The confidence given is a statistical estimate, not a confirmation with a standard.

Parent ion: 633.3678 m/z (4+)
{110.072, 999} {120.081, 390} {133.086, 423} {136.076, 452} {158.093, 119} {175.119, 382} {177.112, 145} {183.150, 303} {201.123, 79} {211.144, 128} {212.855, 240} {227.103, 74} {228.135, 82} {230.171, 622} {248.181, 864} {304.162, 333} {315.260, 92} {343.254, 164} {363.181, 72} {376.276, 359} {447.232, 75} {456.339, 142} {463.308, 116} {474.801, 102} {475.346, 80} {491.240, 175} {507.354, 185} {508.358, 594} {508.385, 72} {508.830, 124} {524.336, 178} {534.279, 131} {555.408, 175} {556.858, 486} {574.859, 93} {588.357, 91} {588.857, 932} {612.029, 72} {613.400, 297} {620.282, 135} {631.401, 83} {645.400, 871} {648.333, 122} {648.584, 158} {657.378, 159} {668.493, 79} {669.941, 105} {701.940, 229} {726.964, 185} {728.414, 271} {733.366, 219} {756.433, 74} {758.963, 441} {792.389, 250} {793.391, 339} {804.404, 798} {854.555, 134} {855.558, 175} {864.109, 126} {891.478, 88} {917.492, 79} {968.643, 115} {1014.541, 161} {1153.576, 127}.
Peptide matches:
- (tmt)-IK(tmt)M(ox)TVELINPIAIEQGMR: 99%
Modifications: a TMT 6/10/11-plex tag on the N-terminus, a TMT 6/10/11-plex tag on K2 and oxidation on M3 | Calculated monoisotopic mass: 2529.4428 Da | Precursor error: -0.3 ppm | Cleavages seen: 14 of 17 | Protein: Elongation factor Tu (tuf, P33171) | Observed mass: 2529.442 Da
Fragment matches:
{110.072, 999}[?] {120.081, 390}[?] {133.086, 423}[?] {136.076, 452}[?] {158.093, 119}[y1-NH3] {175.119, 382}[y1] {177.112, 145}[?] {183.150, 303}[?] {201.123, 79}[?] {211.144, 128}[?] {212.855, 240}[?] {227.103, 74}[?] {228.135, 82}[?] {230.171, 622}[intact tag] {248.181, 864}[?] {304.162, 333}[?] {315.260, 92}[a1] {343.254, 164}[b1] {363.181, 72}[y3] {376.276, 359}[?] {447.232, 75}[?] {456.339, 142}[?] {463.308, 116}[?] {474.801, 102}[b4^2+] {475.346, 80}[?] {491.240, 175}[y4] {507.354, 185}[?] {508.358, 594}[?] {508.385, 72}[?] {508.830, 124}[?] {524.336, 178}[b5^2+] {534.279, 131}[?] {555.408, 175}[?] {556.858, 486}[?] {574.859, 93}[?] {588.357, 91}[?] {588.857, 932}[b6^2+] {612.029, 72}[?] {613.400, 297}[?] {620.282, 135}[y5] {631.401, 83}[?] {645.400, 871}[b7^2+] {648.333, 122}[?] {648.584, 158}[?] {657.378, 159}[?] {668.493, 79}[?] {669.941, 105}[?] {701.940, 229}[b8^2+] {726.964, 185}[?] {728.414, 271}[?] {733.366, 219}[y6] {756.433, 74}[?] {758.963, 441}[b9^2+] {792.389, 250}[?] {793.391, 339}[?] {804.404, 798}[y7] {854.555, 134}[?] {855.558, 175}[?] {864.109, 126}[?] {891.478, 88}[?] {917.492, 79}[y8] {968.643, 115}[?] {1014.541, 161}[y9] {1153.576, 127}[?].

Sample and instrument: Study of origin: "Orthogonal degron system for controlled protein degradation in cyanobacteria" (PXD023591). Source organism: Synechococcus elongatus PCC 7942 = FACHB-805. The study installs and optimizes an orthogonal degron system for inducible, controlled protein degradation in the cyanobacterium Synechococcus elongatus PCC 7942. Proteome-wide effects were assessed by TMT-labelled quantitative proteomics comparing uninduced cultures with cultures induced for 2 h and 4 h, three replicates each, all multiplexed in one run. The sample: strain: PCC 7942; method: TMT labelling, nanoLC-MS/MS Q Exactive HF-X, HCD DDA; mixed conditions: uninduced, 2 h induced, 4 h induced degron system (3 replicates each). The proteins underwent trypsin digestion.